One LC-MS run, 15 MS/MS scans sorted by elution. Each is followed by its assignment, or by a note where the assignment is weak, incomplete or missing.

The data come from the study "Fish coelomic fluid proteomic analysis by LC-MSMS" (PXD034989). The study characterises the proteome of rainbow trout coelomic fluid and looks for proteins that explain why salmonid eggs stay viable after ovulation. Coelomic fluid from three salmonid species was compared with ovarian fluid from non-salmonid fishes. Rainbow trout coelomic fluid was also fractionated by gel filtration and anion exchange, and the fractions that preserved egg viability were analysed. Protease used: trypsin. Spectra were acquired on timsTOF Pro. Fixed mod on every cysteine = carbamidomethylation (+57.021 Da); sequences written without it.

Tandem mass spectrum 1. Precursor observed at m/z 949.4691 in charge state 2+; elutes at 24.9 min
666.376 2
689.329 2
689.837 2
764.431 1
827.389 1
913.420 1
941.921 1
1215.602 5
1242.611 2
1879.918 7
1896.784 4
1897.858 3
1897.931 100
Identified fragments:
666.376: y_6
1897.931: prec
Peptide matches: {"RPVCEPVHCPPPPEVK": "low, 60%"}

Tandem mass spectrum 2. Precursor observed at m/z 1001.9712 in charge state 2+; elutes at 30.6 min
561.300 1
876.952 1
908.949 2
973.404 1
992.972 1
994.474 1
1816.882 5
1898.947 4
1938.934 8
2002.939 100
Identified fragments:
561.300: b_5
908.949: y_15(2+)
992.972: prec-18(2+)
1816.882: y_15
2002.939: prec
Peptide matches: {"ADFKVDKDTTVQVDM[+15.9949]M[+15.9949]K": "low, 60%"}

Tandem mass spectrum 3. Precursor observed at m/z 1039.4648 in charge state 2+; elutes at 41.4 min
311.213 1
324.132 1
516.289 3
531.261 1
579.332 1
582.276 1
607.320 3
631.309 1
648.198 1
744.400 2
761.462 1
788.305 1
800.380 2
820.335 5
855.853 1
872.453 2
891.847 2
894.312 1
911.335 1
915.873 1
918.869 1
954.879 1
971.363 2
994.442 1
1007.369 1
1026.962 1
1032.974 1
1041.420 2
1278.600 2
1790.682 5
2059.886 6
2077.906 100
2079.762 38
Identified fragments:
324.132: b_3
607.320: b_6
2077.906: prec
Peptide matches: {"ADHLGLYCINCQGNTEGR": "low, 60%"}

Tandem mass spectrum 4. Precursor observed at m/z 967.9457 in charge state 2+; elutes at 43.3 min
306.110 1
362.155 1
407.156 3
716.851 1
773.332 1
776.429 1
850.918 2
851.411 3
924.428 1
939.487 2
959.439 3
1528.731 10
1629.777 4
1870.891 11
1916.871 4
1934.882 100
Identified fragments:
306.110: b_3
407.156: b_4
776.429: y_6
850.918: y_14(2+)
924.428: y_15(2+)
939.487: y_7
959.439: prec-17(2+)
1528.731: y_12
1629.777: y_13
1934.882: prec
Peptide matches: {"SM[+15.9949]ATPYAEEYKEQLMK": "high, 90%"}
Error: -1.7 ppm | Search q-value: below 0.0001 | Protein: Apolipoprotein A-I-like (LOC113049064, A0A6P6K3S7) | Residues whose order the peaks leave open: P5-E9, K11-K16

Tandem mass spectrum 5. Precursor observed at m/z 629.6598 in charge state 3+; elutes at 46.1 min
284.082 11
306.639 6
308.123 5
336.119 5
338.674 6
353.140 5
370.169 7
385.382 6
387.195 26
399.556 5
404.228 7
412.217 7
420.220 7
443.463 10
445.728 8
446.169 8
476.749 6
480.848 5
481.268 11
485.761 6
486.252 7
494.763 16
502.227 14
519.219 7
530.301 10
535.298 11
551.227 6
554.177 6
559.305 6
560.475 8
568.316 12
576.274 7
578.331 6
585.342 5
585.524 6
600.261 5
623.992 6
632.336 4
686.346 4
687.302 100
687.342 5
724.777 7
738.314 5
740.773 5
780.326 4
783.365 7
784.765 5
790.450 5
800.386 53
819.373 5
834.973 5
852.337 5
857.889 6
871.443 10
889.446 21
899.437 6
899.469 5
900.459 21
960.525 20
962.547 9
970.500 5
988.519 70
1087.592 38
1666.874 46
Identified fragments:
306.639: y_5-18(2+)
308.123: b_3
370.169: y_3-17
387.195: y_3
412.217: int PGGTV
485.761: b_10-18(2+)
486.252: b_10-17(2+)
494.763: b_10(2+)
502.227: y_4
535.298: b_11-18(2+)
559.305: b_5-18
623.992: prec-17(3+)
687.302: y_6
783.365: y_7-17
800.386: y_7
871.443: b_9-18
889.446: b_9
899.469: y_8
960.525: a_10
970.500: b_10-18
988.519: b_10
1087.592: b_11
1666.874: y_16
Peptide matches: {"GYSIRPGGTVVLGQDPDR": "high, 90%"}
Error: -3.7 ppm | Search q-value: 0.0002 | Protein: Pentraxin family member (LOC113042068, A0A0H4FPB4) | Residues whose order the peaks leave open: G1-Y2, I4-T9, G13-Q14, P16-R18

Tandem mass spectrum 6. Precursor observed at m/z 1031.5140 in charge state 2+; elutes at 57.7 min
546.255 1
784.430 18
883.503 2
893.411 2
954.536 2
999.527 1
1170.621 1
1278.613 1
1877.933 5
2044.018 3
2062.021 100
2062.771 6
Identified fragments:
546.255: b_5
784.430: y_7
883.503: y_8
893.411: b_8
954.536: y_9
1278.613: b_12
1877.933: y_17
2062.021: prec
Peptide matches: {"SPPYTM[+15.9949]TVNTAVPSPTNLR": "high, 90%"}
Error: -3.2 ppm | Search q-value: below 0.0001 | Protein: Fibronectin (LOC113044581, A0A6P6JME4) | Residues whose order the peaks leave open: S1-P2, P3-T5, M6-V8, N9-T10, P13-R19

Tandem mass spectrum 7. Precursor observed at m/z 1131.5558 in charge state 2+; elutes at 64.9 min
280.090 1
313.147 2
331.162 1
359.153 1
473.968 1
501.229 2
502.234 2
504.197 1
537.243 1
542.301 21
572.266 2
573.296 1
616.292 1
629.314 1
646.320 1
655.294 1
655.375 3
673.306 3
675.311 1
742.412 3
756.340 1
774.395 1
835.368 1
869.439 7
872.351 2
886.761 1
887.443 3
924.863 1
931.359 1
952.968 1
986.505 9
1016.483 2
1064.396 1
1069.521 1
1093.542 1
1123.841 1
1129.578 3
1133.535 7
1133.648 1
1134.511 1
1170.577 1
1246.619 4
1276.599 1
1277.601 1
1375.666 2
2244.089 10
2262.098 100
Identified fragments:
331.162: a_4
359.153: b_4
501.229: b_6
542.301: y_5
572.266: b_7
655.294: b_8-18
655.375: y_6
673.306: b_8
742.412: y_7
756.340: b_9-18
869.439: b_10-18
887.443: b_10
986.505: y_9
1016.483: b_11
1129.578: b_12
1133.535: y_10
1246.619: y_11
1276.599: b_13
1277.601: b_13+i
1375.666: y_12
2262.098: prec
Peptide matches: {"GTEAAAATTIEIM[+15.9949]PM[+15.9949]SLPGNVR": "high, 90%"}
Error: -2.7 ppm | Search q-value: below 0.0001 | Residues whose order the peaks leave open: G1-A4, T9-I10, P14-M15, P18-R22

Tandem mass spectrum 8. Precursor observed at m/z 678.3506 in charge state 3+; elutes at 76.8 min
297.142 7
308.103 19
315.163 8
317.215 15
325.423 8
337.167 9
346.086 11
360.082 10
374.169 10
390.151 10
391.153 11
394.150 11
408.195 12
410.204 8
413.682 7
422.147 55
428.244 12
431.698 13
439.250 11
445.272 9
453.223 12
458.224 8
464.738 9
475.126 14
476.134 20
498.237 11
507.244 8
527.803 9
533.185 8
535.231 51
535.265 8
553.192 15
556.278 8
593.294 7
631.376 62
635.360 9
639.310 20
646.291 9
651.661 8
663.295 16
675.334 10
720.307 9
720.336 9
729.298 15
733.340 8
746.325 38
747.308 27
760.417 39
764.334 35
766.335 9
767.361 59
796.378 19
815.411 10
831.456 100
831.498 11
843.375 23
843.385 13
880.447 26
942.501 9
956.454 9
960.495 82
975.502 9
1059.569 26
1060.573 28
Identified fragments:
308.103: b_2
315.163: int SVQ
317.215: y_3
394.150: a_3
422.147: b_3
428.244: y_4-17
439.250: int PLVE
445.272: y_4
535.231: b_4
631.376: y_6
635.360: y_12(2+)
663.295: b_5
746.325: b_6-18
747.308: b_6-17
760.417: y_7
764.334: b_6
831.456: y_8
843.385: b_7-18
942.501: y_9-18
956.454: b_8-18
960.495: y_9
1059.569: y_10
1060.573: y_10+i
Peptide matches: {"CFNIQTPLVEAESVQAVK": "very high, 99%"}
Error: +0.0 ppm | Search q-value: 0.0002 | Protein: Alpha-2-macroglobulin (LOC113115116, A0A6P6QYB1) | Residues whose order the peaks leave open: C1-F2, P7-L8, S13-V14, A16-K18

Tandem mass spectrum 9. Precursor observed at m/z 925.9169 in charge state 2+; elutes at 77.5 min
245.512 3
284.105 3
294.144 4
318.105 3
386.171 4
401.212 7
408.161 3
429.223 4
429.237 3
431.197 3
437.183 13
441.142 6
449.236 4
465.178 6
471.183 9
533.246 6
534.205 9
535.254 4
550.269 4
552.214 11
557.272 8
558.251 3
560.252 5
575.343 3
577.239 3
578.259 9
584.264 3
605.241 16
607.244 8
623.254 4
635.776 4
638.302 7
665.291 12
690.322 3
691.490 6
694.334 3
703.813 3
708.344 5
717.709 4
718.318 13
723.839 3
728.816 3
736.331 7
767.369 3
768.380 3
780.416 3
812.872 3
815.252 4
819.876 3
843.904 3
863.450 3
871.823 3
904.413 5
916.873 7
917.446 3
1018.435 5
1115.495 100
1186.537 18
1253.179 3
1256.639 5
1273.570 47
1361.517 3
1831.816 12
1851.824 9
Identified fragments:
318.105: b_3
437.183: a_4
465.178: b_4
550.269: a_5
558.251: y_9(2+)
560.252: b_5-18
578.259: b_5
665.291: b_6
718.318: b_7-18
736.331: b_7
767.369: y_13(2+)
1018.435: y_8
1115.495: y_9
1186.537: y_10
1273.570: y_11
Peptide matches: {"GMEFLSAPDSYYDSLR": "high, 90%"}
Error: -0.0 ppm | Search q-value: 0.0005 | Residues whose order the peaks leave open: G1-E3, D9-R16

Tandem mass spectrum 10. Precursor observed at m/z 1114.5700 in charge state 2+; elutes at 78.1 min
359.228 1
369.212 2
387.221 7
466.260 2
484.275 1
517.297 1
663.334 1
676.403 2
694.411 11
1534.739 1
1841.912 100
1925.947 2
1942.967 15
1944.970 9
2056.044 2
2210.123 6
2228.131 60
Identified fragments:
359.228: a_4
369.212: b_4-18
387.221: b_4
466.260: b_5-18
484.275: b_5
517.297: y_4
663.334: int PPLPEE
676.403: b_7-18
694.411: b_7
1534.739: y_13
1841.912: y_16
1925.947: y_17-17
1942.967: y_17
2056.044: y_18
2228.131: prec
Peptide matches: {"ATITPPLPEETDTMTLEQLK": "high, 90%"}
Error: -1.8 ppm | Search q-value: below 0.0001 | Residues whose order the peaks leave open: A1-T2, P6-L7, P8-L16, E17-K20

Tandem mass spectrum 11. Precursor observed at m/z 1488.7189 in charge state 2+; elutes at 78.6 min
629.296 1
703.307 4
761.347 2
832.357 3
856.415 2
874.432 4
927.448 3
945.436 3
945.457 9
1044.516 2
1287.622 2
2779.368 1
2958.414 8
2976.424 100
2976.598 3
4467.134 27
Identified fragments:
629.296: b_6-18
703.307: y_6
761.347: b_7
832.357: y_7
856.415: b_8-18
874.432: b_8
927.448: b_9-18
945.436: y_8
945.457: b_9
1044.516: y_9
1287.622: y_12
2976.424: prec
Peptide matches: {"VVTMDTNLAPLDQQYGSVVLEDNQGNR": "high, 90%"}
Error: -2.1 ppm | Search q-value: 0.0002 | Protein: LOW QUALITY PROTEIN: alpha-2-macroglobulin-like (LOC113115112, A0A6P6QY62) | Residues whose order the peaks leave open: V1-N7, P10-Y15, G16-V18, D22-R27

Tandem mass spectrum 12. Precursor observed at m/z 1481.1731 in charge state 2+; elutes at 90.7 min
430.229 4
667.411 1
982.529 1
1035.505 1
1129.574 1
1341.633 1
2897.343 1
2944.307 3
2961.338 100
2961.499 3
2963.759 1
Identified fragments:
430.229: y_4
667.411: b_6
982.529: b_8
1035.505: y_9
1129.574: b_9
2961.338: prec
Peptide matches: {"VIILNNWEM[+15.9949]CANM[+15.9949]FGTFEDTIDPAK": "low, 60%"}

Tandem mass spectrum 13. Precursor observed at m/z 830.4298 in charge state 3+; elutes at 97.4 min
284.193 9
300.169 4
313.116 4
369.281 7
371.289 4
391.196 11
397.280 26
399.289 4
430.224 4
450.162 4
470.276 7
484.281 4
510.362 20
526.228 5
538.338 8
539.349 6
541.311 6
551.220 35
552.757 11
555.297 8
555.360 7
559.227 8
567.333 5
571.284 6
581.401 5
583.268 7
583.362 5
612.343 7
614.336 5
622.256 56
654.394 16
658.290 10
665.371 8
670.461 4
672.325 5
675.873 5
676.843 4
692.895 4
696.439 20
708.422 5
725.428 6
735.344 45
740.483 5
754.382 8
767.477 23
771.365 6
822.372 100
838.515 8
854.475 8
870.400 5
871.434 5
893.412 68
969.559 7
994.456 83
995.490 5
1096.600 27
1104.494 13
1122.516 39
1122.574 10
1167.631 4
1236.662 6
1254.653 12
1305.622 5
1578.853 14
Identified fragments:
284.193: b_3
300.169: int LW
369.281: a_4
391.196: y_3
397.280: b_4
430.224: int SLQT
470.276: int GLLW
510.362: b_5
551.220: y_4
552.757: y_10-18(2+)
622.256: y_5
696.439: b_6
735.344: y_6
767.477: b_7
822.372: y_7
838.515: b_8
893.412: y_8
994.456: y_9
1096.600: b_10
1104.494: y_10-18
1122.516: y_10
1167.631: b_11
1236.662: b_12-18
1254.653: b_12
1578.853: b_15-18
Peptide matches: {"ILGLLWAAEEASLQTASLACSER": "very high, 99%"}
Error: +1.8 ppm | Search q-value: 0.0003 | Protein: Liver-enriched gene 1, tandem duplicate 1 (leg1.1, A0A6P6M1F4) | Residues whose order the peaks leave open: I1-G3, S21-R23

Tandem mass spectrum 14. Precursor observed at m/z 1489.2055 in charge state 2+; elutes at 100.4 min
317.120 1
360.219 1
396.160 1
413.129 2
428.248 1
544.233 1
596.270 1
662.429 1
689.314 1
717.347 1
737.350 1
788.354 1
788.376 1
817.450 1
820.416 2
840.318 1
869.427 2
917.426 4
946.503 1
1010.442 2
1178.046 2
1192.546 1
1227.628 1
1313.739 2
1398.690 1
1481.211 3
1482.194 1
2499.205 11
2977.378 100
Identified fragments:
360.219: y_3
689.314: b_6
817.450: y_7
917.426: b_8
2499.205: y_21
2977.378: prec
Peptide matches: {"AEDYPIDLYFLMDLSDMQTNLENVK": "low, 60%"}

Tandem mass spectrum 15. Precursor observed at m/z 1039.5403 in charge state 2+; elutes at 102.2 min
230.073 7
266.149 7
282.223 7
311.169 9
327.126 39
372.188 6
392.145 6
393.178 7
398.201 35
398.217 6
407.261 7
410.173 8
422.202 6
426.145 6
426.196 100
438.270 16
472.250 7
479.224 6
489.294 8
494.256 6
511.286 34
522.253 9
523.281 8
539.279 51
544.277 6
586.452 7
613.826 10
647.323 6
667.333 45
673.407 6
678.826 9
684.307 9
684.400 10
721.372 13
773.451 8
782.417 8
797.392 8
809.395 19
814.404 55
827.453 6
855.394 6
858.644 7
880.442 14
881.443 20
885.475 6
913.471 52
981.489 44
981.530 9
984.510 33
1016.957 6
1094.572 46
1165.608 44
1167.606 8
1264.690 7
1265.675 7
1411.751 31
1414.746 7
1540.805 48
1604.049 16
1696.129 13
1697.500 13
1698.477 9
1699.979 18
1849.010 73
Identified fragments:
230.073: b_2
311.169: int NPV
327.126: b_3
398.201: a_4
426.196: b_4
438.270: int PVIQ
511.286: a_5
522.253: b_5-17
539.279: b_5
667.333: b_6
684.400: int PVIQFV
797.392: b_7-17
809.395: y_7
814.404: b_7
880.442: y_8
885.475: a_8
913.471: b_8
981.489: y_9
984.510: b_9
1094.572: y_10
1165.608: y_11
1264.690: y_12
1411.751: y_13
1849.010: y_17
Peptide matches: {"DNPVIQFVAITASEFEGLK": "very high, 99%"}
Error: -3.4 ppm | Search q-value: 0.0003 | Protein: LOW QUALITY PROTEIN: apolipoprotein Bb, tandem duplicate 1 (apobb.1, A0A6P6RLQ1) | Residues whose order the peaks leave open: D1-N2, S13-K19